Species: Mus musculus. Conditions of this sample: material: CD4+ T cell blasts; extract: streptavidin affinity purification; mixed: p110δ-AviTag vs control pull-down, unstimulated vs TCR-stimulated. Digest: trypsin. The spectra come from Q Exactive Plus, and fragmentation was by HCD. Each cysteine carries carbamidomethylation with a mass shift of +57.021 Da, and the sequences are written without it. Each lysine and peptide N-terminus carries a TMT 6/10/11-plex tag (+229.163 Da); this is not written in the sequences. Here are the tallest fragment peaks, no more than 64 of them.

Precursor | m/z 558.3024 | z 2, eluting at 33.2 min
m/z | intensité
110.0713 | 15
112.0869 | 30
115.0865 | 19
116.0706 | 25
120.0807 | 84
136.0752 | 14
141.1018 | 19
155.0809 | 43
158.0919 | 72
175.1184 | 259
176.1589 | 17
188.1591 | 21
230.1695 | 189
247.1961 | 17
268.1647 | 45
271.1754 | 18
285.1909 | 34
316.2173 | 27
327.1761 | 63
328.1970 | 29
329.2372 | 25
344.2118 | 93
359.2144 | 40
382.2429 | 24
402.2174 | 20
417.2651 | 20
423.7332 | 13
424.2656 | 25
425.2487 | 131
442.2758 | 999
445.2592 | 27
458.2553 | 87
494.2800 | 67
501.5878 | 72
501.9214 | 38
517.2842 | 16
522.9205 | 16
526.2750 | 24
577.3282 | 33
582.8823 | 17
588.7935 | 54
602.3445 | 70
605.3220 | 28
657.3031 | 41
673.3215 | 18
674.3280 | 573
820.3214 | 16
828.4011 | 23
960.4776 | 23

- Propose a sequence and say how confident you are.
  NTNDPGLR
Chance of being right: 0.98
Close rivals: n/a

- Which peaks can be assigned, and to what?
    442.2758 y_4
  674.3280 b_4
  175.1184 y_1
  230.1695 cleaved tag
  425.2487 y_4-NH3
  344.2118 b_1
  158.0919 y_1-NH3
  268.1647 int PGL
  155.0809 int PG
  657.3031 b_4-NH3
  112.0869 imm(R-NH3)
  328.1970 y_3-NH3
  445.2592 b_2
  316.2173 a_1
  424.2656 y_4-H2O
  828.4011 b_6
  417.2651 a_2
  271.1754 y_2-NH3